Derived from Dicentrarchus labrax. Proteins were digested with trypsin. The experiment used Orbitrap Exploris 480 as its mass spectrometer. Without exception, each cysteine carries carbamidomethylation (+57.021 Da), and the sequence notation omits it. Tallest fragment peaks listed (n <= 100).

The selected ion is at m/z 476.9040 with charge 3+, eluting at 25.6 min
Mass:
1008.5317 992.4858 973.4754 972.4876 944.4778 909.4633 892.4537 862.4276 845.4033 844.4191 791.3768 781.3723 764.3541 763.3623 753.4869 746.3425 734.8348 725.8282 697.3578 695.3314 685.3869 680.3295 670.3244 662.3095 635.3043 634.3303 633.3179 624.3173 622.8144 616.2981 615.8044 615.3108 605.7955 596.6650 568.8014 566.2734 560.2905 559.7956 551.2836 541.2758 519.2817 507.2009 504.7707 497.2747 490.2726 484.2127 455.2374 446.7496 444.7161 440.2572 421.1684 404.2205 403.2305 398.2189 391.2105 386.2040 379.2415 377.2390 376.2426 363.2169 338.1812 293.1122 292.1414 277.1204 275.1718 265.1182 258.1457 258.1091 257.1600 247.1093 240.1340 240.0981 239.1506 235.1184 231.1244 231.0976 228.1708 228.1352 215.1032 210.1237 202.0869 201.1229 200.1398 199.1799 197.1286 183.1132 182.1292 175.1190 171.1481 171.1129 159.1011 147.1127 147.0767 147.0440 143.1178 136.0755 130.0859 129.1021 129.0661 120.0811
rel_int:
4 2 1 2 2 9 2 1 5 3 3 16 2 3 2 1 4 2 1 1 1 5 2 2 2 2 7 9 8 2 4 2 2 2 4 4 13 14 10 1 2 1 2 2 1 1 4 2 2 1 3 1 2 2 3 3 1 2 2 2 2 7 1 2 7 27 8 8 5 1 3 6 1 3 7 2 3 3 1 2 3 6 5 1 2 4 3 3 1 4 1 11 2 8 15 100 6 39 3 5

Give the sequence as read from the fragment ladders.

The precursor has m/z 476.9040 and charge 3+, which gives a neutral mass of 1427.690 Da.

y-ion ladder, read starting at the C-terminus, from H2O plus a proton (19.018):
y1 147.1127: +128.0949 = K
y2 275.1718: +128.0591 = Q
y3 404.2205: +129.0487 = E
y4 551.2836: +147.0631 = F
y5 680.3295: +129.0459 = E
y6 781.3723: +101.0428 = T
y7 909.4633: +128.0910 = K
y8 1008.5317: +99.0684 = V
Subtract the last y ion from the whole peptide (MH+): 420.17 = an unassigned stretch

We read the b series from the N-terminus, starting from a proton (1.007):
b2 293.1122: +292.1049 = a gap that could be E + Y
b3 421.1684: +128.0562 = Q

Sequence with mass gaps: (292.1049 Da)QVKTEFEQK.

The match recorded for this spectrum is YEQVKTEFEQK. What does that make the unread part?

Gap 292.1049 -> YE (292.106)
Its calculated mass is 1427.693 Da, and the precursor gives 1427.690.

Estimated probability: 99%
Matched peaks: y1 (147.1127); y2 (275.1718); y3 (404.2205); y4 (551.2836); y5 (680.3295); y6 (781.3723); y7 (909.4633); y7²⁺ (455.2374); y8 (1008.5317); y8²⁺ (504.7707); y9²⁺ (568.8014); y10²⁺ (633.3179); b2 (293.1122); b3 (421.1684); y1-H2O (129.1021); y1-NH3 (130.0859); y2-H2O (257.1600); y2-NH3 (258.1457); y3-H2O (386.2040); y5-H2O (662.3095); y6-H2O (763.3623); y6-NH3 (764.3541); y7-NH3 (892.4537); y9-H2O²⁺ (559.7956); y9-NH3²⁺ (560.2905); y10-H2O²⁺ (624.3173); a2 (265.1182); internal QV-CO (200.1398); internal QV (228.1352); internal VK (228.1708); internal TE (231.0976); internal EQ-H2O (240.0981); internal EQ (258.1091); internal EF (277.1204); imm F (120.0811); imm Y (136.0755)